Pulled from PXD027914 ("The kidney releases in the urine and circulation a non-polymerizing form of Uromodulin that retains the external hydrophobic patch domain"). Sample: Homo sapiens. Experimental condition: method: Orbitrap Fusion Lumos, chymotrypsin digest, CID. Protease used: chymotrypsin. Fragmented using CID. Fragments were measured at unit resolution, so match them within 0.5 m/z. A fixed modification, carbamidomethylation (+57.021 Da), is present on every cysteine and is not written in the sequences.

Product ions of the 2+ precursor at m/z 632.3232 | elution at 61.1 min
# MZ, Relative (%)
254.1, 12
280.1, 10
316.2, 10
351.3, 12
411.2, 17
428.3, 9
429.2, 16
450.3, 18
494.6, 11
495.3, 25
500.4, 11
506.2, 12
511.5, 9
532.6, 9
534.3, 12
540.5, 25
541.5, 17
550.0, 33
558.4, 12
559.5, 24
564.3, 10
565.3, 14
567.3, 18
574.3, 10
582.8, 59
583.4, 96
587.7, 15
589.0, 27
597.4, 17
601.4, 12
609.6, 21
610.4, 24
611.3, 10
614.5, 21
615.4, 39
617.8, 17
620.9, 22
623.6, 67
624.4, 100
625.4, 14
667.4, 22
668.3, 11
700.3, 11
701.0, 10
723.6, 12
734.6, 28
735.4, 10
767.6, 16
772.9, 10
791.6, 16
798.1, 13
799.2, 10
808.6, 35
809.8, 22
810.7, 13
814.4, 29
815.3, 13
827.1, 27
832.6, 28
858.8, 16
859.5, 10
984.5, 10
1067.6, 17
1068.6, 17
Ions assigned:
280.1 y2 +NF
610.4 y5 +SKD
667.4 y6 +G
814.4 y7 +F
1067.6 y10 +GPV
534.3 y10^2
582.8 y11^2 +P
254.1 b3 +VPG
351.3 b4 +P
450.3 b5 +V
597.4 b6 +F
984.5 b10
550.0 b11^2 +N
623.6 precursor-H2O^2
611.3 y5+i
668.3 y6+i
815.3 y7+i
Suggested sequence: VPGPVFGSKDNF
P(correct): 99%
Modifications: none; Formula: C59H86N14O17; Mass error: +1.8 ppm; Backbone bonds with an ion: 9 of 11; Source protein: Vesicular integral-membrane protein VIP36 (LMAN2, Q12907); Residues: 143-154; Observed mass: 1262.632 Da; Residues whose order the peaks leave open: S8-D10